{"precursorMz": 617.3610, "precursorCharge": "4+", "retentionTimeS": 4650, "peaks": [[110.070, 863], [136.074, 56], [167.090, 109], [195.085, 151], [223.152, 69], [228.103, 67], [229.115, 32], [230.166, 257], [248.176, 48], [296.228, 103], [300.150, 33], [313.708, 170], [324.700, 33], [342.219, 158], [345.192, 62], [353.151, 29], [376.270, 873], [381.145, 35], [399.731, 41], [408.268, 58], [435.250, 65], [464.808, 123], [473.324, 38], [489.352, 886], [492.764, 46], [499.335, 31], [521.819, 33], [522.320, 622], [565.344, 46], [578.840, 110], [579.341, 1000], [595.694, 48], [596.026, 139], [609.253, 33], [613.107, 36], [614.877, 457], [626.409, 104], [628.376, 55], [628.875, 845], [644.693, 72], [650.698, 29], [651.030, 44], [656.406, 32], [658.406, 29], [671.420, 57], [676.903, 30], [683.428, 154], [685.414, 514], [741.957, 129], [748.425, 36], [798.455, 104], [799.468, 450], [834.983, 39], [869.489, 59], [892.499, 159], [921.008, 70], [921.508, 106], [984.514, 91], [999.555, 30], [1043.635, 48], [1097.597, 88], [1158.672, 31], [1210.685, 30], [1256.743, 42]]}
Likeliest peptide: [+229.1629]-DLK[+229.1629]LDNVLLDADGHIK[+229.1629] (99%)
Backbone bonds with an ion: 14 of 15
Order not shown by the fragments: L2-K3
Peak assignments:
- b6++, 579.341
- y2, 489.352
- y1, 376.270
- immonium H, 110.070
- b7++, 628.875
- b5++, 522.320
- b8++, 685.414
- b10++, 799.468
- intact tag, 230.166
- y3++, 313.708
- b12++, 892.499
- y4++, 342.219
- y4, 683.428
- internal GH, 195.085
- b9++, 741.957
- b4++, 464.808
- internal GH-CO, 167.090
- b13++ M+1, 921.508
- y5, 798.455
- y3, 626.409
- y7, 984.514
- y8, 1097.597
- b13++, 921.008
- y6++, 435.250
- b1, 345.192
- y6, 869.489
- b3++, 408.268
- b5, 1043.635
- y7++, 492.764
- b7, 1256.743
- y5++, 399.731
- b11++, 834.983
- precursor-NH3++++, 613.107
- internal ADGH, 381.145
- internal LDA, 300.150
- internal LD, 229.115
- b8-NH3++, 676.903
- y9, 1210.685

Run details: Source organism: Mus musculus. Recorded for this sample: run type: fraction series; material: striatum; mixed conditions: vehicle + L-dopa and sitagliptin + L-dopa; fraction: fraction 03. Digestion: trypsin. MS/MS on Orbitrap Exploris 240, fragmentation by HCD.